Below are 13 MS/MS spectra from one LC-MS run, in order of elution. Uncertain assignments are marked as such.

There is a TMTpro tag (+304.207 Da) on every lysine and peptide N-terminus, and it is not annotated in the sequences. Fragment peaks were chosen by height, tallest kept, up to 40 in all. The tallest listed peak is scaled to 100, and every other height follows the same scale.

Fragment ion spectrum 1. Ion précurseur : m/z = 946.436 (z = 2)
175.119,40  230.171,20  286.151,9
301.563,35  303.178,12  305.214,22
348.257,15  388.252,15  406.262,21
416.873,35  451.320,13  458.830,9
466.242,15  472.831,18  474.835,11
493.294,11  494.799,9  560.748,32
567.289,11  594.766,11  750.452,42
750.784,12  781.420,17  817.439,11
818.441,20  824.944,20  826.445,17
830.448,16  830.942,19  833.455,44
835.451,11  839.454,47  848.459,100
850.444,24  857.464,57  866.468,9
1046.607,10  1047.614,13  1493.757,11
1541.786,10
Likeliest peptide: TSS[+79.9663]QRS[+79.9663]TLTYQR (0.85) or TSS[+79.9663]QRST[+79.9663]LTYQR (0.05)
Mods: phosphorylation on S3 and phosphorylation on S6; Molecular formula: C66[13C]7H125N21[15N]2O31P2
Peaks accounted for for the first candidate: y(1) at 175.119; y(2)-NH3 at 286.151; y(2) at 303.178; tag ion at 305.214; b(1) at 406.262; y(3) at 466.242; b(2) at 493.294; y(4) at 567.289; y(6) at 781.420; y(7)-H3PO4 at 850.444

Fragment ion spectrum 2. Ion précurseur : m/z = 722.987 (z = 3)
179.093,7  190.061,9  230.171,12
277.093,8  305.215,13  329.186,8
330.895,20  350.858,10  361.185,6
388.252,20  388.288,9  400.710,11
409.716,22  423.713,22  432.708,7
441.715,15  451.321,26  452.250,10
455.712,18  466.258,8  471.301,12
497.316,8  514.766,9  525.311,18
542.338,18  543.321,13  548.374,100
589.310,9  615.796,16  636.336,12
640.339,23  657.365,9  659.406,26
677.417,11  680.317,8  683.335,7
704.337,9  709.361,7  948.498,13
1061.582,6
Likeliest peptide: M[+15.9949]HDS[+79.9663]HLSS[+79.9663]DEPK (0.60) or M[+15.9949]HDS[+79.9663]HLS[+79.9663]SDEPK (0.40)
Peaks accounted for for the first candidate: tag ion at 305.215; y(1) at 451.321; b(1) at 452.250; b(5)-H3PO4++ at 455.712; b(2)-CH4SO at 525.311; y(2) at 548.374; b(2) at 589.310; b(3)-CH4SO at 640.339; y(3)-H2O at 659.406; y(3) at 677.417; b(3) at 704.337; y(6)-H3PO4 at 948.498; y(7)-H3PO4 at 1061.582

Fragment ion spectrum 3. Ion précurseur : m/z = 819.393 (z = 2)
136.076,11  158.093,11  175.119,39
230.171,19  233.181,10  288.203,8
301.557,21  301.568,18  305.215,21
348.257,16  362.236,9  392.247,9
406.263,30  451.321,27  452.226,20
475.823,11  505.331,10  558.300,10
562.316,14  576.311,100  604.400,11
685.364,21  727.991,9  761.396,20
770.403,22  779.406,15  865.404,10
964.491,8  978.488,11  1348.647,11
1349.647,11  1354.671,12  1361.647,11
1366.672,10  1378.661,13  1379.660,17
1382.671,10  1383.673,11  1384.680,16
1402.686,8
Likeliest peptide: TSS[+79.9663]LSSDSSNLR (0.70) or TS[+79.9663]SLSSDSSNLR (0.30)
Peaks accounted for for the first candidate: y(1)-NH3 at 158.093; y(1) at 175.119; y(2) at 288.203; tag ion at 305.215; b(1) at 406.263; y(5)-H2O at 558.300; b(3)-H3PO4 at 562.316; y(5) at 576.311; parent-H3PO4++ at 770.403; y(8) at 865.404; b(7)-H3PO4 at 964.491; y(9) at 978.488

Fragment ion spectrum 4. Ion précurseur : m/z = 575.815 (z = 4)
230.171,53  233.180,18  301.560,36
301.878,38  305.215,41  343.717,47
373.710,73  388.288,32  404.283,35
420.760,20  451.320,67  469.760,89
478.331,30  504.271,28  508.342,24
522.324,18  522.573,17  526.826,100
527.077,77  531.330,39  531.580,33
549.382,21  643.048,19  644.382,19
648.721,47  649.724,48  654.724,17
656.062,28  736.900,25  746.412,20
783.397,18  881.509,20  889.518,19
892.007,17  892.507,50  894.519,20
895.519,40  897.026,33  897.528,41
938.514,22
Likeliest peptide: VGS[+79.9663]RHDS[+79.9663]TLKK (0.90) or VGS[+79.9663]RHDST[+79.9663]LKK (0.10)
Mods: phosphorylation on S3 and phosphorylation on S7; Molecular formula: C75[13C]21H167N21[15N]6O32P2
Peaks accounted for for the first candidate: tag ion at 305.215; b(4)-H3PO4++ at 343.717; b(1) at 404.283; y(1) at 451.320; b(6)-H3PO4++ at 469.760; y(4)++ at 549.382; b(6)-H3PO4 at 938.514

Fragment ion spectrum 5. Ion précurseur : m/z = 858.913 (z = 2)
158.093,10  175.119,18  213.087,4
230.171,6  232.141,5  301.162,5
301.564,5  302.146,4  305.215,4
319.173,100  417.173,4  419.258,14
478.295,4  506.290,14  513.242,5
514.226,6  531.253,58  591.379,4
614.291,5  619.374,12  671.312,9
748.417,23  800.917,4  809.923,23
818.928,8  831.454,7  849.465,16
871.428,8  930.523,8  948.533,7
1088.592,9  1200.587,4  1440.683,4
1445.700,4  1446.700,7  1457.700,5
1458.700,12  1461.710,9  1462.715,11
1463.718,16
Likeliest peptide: NSLETVGT[+79.9663]PDSGR (0.99)
Mods: phosphorylation on T8; Molecular formula: C61[13C]7H115N18[15N]2O29P
Peaks accounted for: y(1)-NH3 at 158.093; y(1) at 175.119; internal PD at 213.087; y(2) at 232.141; y(3)-H2O at 301.162; y(3)-NH3 at 302.146; tag ion at 305.215; y(3) at 319.173; y(4)-NH3 at 417.173; b(1) at 419.258; a(2) at 478.295; b(2) at 506.290; y(5)-H2O at 513.242; y(5)-NH3 at 514.226; y(5) at 531.253; a(3) at 591.379; y(6)-H3PO4 at 614.291; b(3) at 619.374; y(7)-H3PO4 at 671.312; b(4) at 748.417; parent-H3PO4++ at 809.923; b(5)-H2O at 831.454; b(5) at 849.465; y(9)-H3PO4 at 871.428; b(6)-H2O at 930.523; b(6) at 948.533; b(8)-H3PO4 at 1088.592; y(12)-H3PO4 at 1200.587

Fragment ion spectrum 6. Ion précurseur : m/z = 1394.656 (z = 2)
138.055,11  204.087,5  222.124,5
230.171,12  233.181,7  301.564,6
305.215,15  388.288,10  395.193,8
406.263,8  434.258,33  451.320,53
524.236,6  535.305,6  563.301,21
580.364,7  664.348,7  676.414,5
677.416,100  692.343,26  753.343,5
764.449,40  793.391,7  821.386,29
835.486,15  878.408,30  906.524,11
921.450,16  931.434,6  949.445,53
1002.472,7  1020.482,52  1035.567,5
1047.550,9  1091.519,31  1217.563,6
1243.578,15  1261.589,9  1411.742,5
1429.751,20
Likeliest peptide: EEEEGAAATS[+79.9663]PPAEEAASPEK (0.80) or EEEEGAAAT[+79.9663]SPPAEEAASPEK (0.20)
Peaks accounted for for the first candidate: tag ion at 305.215; internal PPAE at 395.193; a(1) at 406.263; b(1) at 434.258; y(1) at 451.320; internal PPAEE at 524.236; a(2) at 535.305; b(2) at 563.301; y(2) at 580.364; a(3) at 664.348; y(3) at 677.416; b(3) at 692.343; y(4) at 764.449; a(4) at 793.391; b(4) at 821.386; y(5) at 835.486; b(5) at 878.408; y(6) at 906.524; a(6) at 921.450; b(6)-H2O at 931.434; b(6) at 949.445; b(7)-H2O at 1002.472; b(7) at 1020.482; y(7) at 1035.567; b(8) at 1091.519; b(10)-H3PO4 at 1261.589; y(11)-H2O at 1411.742; y(11) at 1429.751

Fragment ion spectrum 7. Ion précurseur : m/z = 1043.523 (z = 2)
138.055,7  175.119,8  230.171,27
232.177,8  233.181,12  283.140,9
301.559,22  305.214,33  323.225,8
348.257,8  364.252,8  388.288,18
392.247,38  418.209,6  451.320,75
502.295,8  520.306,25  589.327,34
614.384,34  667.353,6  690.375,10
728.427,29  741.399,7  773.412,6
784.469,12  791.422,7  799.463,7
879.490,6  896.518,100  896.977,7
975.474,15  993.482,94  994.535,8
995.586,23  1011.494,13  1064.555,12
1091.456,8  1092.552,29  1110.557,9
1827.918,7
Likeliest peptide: SQS[+79.9663]TTSDVPANYK (0.65) or SQST[+79.9663]TSDVPANYK (0.20) or SQSTT[+79.9663]SDVPANYK (0.10) or SQSTTS[+79.9663]DVPANYK (0.05)
Peaks accounted for for the first candidate: internal PAN at 283.140; tag ion at 305.214; a(1) at 364.252; b(1) at 392.247; y(1) at 451.320; b(2)-H2O at 502.295; b(2) at 520.306; b(3)-H3PO4 at 589.327; y(2) at 614.384; b(4)-H3PO4 at 690.375; y(3) at 728.427; b(5)-H3PO4 at 791.422; y(4) at 799.463; y(5)-NH3 at 879.490; y(5) at 896.518; b(7)-H3PO4 at 993.482; parent-H3PO4++ at 994.535; y(6) at 995.586; b(7) at 1091.456; b(8)-H3PO4 at 1092.552

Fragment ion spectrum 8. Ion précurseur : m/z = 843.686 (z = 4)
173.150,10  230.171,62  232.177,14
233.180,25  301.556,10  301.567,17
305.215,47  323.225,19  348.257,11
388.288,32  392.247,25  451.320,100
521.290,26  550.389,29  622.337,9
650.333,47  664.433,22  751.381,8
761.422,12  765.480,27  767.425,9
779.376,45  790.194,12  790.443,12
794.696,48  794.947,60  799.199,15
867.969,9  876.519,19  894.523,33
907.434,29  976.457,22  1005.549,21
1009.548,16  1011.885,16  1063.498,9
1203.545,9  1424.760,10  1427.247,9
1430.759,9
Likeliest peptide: SEEEQS[+79.9663]SAS[+79.9663]VKKDETNVK (0.50) or SEEEQSS[+79.9663]AS[+79.9663]VKKDETNVK (0.35) or SEEEQS[+79.9663]S[+79.9663]ASVKKDETNVK (0.10)
Peaks accounted for for the first candidate: tag ion at 305.215; b(1) at 392.247; y(1) at 451.320; b(2) at 521.290; y(2) at 550.389; a(3) at 622.337; b(3) at 650.333; y(3) at 664.433; a(4) at 751.381; y(4) at 765.480; b(4) at 779.376; y(5)-H2O at 876.519; y(5) at 894.523; b(5) at 907.434; b(6)-H3PO4 at 976.457; y(6) at 1009.548

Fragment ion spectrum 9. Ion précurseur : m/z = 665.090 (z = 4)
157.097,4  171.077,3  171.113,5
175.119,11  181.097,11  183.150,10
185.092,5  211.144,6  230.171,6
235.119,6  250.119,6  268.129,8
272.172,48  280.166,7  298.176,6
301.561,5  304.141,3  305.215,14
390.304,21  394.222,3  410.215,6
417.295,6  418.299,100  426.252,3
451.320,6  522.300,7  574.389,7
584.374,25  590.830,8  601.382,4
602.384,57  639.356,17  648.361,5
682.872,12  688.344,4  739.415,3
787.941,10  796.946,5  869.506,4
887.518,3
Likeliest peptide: LPSPTSPLS[+79.9663]PHSNKSS[+79.9663]PR (0.35) or LPSPTS[+79.9663]PLSPHSNKSS[+79.9663]PR (0.15) or LPSPTSPLSPHSNKS[+79.9663]S[+79.9663]PR (0.15) or LPSPTSPLSPHS[+79.9663]NKSS[+79.9663]PR (0.10) or other (0.25)
Peaks accounted for for the first candidate: internal PS-CO at 157.097; y(1) at 175.119; internal PL-CO at 183.150; internal PS at 185.092; internal PL at 211.144; internal PH at 235.119; y(2) at 272.172; internal SPL-H2O at 280.166; internal SPL at 298.176; tag ion at 305.215; a(1) at 390.304; b(1) at 418.299; a(3) at 574.389; b(3)-H2O at 584.374; b(3) at 602.384; y(9)-H3PO4++ at 648.361; y(9)-H2O++ at 688.344; b(6)-H2O at 869.506; b(6) at 887.518

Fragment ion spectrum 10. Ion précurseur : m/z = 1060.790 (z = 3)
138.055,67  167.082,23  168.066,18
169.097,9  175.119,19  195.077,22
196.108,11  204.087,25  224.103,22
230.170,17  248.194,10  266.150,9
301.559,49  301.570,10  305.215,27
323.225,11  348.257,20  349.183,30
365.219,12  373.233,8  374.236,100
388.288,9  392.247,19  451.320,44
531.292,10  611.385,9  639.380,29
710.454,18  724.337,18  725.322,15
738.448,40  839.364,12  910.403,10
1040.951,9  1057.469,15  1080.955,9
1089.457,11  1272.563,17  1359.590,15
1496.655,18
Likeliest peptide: S[+79.9663]PPAVPS[+79.9663]PPSSTDHSSQFANFNDSSR (0.85) or other (0.15)
Mods: phosphorylation on S1 and phosphorylation on S7; Molecular formula: C123[13C]7H197N35[15N]2O52P2
Peaks accounted for: y(1) at 175.119; internal PPA at 266.150; tag ion at 305.215; y(3) at 349.183; internal PPAV at 365.219; b(4)-H3PO4 at 639.380; y(6) at 725.322; b(5)-H3PO4 at 738.448; y(7) at 839.364; y(8) at 910.403; y(19)++ at 1040.951; y(9) at 1057.469; y(11) at 1272.563; y(12) at 1359.590; y(13) at 1496.655

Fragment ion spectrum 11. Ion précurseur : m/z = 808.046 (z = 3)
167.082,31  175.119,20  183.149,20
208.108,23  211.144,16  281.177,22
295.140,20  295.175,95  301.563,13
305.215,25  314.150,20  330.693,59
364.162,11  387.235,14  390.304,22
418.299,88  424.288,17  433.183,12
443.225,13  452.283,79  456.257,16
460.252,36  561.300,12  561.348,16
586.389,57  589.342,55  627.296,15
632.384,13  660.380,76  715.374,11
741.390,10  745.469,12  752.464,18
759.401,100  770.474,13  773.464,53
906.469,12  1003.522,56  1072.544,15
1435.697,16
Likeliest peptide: FHALSS[+79.9663]PQS[+79.9663]PFPTTPTSR (0.85) or FHALS[+79.9663]SPQS[+79.9663]PFPTTPTSR (0.10)
Mods: phosphorylation on S6 and phosphorylation on S9; Molecular formula: C96[13C]7H159N25[15N]2O36P2
Peaks accounted for for the first candidate: y(1) at 175.119; b(2)++ at 295.175; tag ion at 305.215; b(3)++ at 330.693; b(4)++ at 387.235; a(1) at 424.288; y(4)-NH3 at 443.225; b(1) at 452.283; y(4) at 460.252; y(5) at 561.300; a(2) at 561.348; b(2) at 589.342; a(3) at 632.384; b(3) at 660.380; y(7)-H2O at 741.390; a(4) at 745.469; y(7) at 759.401; b(4) at 773.464; y(8) at 906.469; y(9) at 1003.522; y(10)-H3PO4 at 1072.544

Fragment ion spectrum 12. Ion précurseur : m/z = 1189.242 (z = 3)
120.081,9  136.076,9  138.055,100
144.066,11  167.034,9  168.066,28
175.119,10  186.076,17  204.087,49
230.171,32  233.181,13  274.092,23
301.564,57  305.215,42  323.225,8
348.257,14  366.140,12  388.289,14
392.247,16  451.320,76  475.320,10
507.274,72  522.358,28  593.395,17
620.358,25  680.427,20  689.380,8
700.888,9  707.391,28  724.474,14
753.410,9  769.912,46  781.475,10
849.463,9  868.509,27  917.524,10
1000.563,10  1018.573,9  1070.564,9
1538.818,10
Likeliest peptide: SDISPLTPRESS[+79.9663]PLYS[+79.9663]PGFSDSTSAAK (0.50) or SDISPLTPRES[+79.9663]S[+79.9663]PLYSPGFSDSTSAAK (0.10) or SDISPLTPRESS[+79.9663]PLY[+79.9663]SPGFSDSTSAAK (0.10) or SDISPLTPRESSPLY[+79.9663]S[+79.9663]PGFSDSTSAAK (0.10) or other (0.20)
Peaks accounted for for the first candidate: imm. F at 120.081; imm. Y at 136.076; tag ion at 305.215; b(1) at 392.247; y(1) at 451.320; b(2) at 507.274; y(2) at 522.358; y(3) at 593.395; b(3) at 620.358; y(4) at 680.427; b(4)-H2O at 689.380; b(10)++ at 700.888; b(4) at 707.391; y(5) at 781.475; y(6) at 868.509; b(6) at 917.524; b(7)-H2O at 1000.563; b(7) at 1018.573; y(8) at 1070.564

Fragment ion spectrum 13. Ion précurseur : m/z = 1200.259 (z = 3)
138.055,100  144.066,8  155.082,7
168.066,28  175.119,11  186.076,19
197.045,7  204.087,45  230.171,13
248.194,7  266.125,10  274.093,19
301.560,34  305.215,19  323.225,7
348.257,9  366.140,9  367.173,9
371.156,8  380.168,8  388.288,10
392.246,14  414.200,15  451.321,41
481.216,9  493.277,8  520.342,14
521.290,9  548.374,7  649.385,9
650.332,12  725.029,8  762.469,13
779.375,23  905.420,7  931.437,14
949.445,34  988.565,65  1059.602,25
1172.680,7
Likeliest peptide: SEEETS[+79.9663]PLVTHQNPAGPVAIAPELES[+79.9663]K (0.70) or SEEET[+79.9663]SPLVTHQNPAGPVAIAPELES[+79.9663]K (0.20)
Peaks accounted for for the first candidate: tag ion at 305.215; internal THQ at 367.173; internal HQN at 380.168; b(1) at 392.246; y(1) at 451.321; internal THQN at 481.216; internal PAGPVA at 493.277; y(2)-H3PO4 at 520.342; b(2) at 521.290; y(3)-H3PO4 at 649.385; b(3) at 650.332; y(4)-H3PO4 at 762.469; b(4) at 779.375; b(6)-H3PO4 at 949.445; y(6)-H3PO4 at 988.565; y(7)-H3PO4 at 1059.602; y(8)-H3PO4 at 1172.680

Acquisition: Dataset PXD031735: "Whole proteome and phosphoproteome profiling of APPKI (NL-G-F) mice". Material from Mus musculus was analysed. Brains lysed, digested, labeled with 16 TMT tags and pooled; basic pH RP fractionation, 95% phosphopeptide enrichment and 5% whole proteome; nano-LC 2.5 h (proteome) or 4 h (phospho) gradient on Q Exactive HF. Sample details: material: brain. Cleavage enzyme: trypsin. Fragment spectra were generated by HCD and measured on Q Exactive HF.